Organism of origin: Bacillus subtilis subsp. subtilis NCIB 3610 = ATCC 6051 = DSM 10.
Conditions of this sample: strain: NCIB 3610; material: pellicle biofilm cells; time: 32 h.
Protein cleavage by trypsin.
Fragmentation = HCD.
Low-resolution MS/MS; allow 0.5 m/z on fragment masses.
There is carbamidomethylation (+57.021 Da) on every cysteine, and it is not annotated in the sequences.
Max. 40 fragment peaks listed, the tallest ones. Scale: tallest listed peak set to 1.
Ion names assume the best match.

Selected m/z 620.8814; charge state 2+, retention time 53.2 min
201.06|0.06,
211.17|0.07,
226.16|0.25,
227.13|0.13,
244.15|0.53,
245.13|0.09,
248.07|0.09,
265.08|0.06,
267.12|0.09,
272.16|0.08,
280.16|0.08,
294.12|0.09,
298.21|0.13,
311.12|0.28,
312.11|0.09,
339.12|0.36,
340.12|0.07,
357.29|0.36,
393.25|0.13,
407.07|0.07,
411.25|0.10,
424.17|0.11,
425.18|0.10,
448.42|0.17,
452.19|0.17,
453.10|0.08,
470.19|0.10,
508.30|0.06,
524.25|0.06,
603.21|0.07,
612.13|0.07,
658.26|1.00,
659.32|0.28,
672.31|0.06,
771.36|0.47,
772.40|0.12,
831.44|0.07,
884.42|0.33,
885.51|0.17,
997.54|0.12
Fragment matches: [(226.16, "b2-H2O"), (244.15, "b2"), (248.07, "y2"), (272.16, "y5-H2O²⁺"), (339.12, "b3-H2O"), (357.29, "b3"), (448.42, "y4"), (452.19, "b4-H2O"), (470.19, "b4"), (658.26, "y6"), (659.32, "y6 iso1"), (771.36, "y7"), (772.40, "y7 iso1"), (884.42, "y8"), (885.51, "y8 iso1"), (997.54, "y9")]
Proposed sequence: ENILLPLSITK, probability 99%
PTMs: none
Matched intensity: 67%
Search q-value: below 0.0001
Protein: Bacitracin export ATP-binding protein BceA (bceA, O34697)
Residues: 104-114
Taxon: Bacillus subtilis
Residues whose order the peaks leave open: E1-N2, P6-L7, S8-I9, T10-K11